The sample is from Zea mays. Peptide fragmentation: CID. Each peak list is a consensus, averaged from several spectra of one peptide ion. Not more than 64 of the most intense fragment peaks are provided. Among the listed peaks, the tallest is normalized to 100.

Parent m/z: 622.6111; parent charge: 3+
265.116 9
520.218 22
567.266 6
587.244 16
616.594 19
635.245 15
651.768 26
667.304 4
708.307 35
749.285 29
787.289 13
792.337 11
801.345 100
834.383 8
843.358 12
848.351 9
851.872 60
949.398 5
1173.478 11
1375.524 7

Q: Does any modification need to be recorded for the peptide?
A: No, there is none to report.

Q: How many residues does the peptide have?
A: Number of residues: 15.

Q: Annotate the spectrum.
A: 520.218 [y4]; 635.245 [y5]; 749.285 [y6]; 848.351 [y7]; 949.398 [y8]; 1173.478 [y10]; 587.244 [y10^2]; 651.768 [y11^2]; 708.307 [y12^2]; 801.345 [y13^2]; 851.872 [y14^2]; 265.116 [b2]; 792.337 [y13-H2O^2]; 843.358 [y14-NH3^2]; 616.594 [parent-H2O^3]

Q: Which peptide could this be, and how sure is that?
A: YTWLEHSTVNDDEEK
Certainty: confident

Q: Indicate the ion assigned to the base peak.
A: That's y13^2 at m/z 801.345, in other words the last 13 residues (WLEHSTVNDDEEK), charge 2+.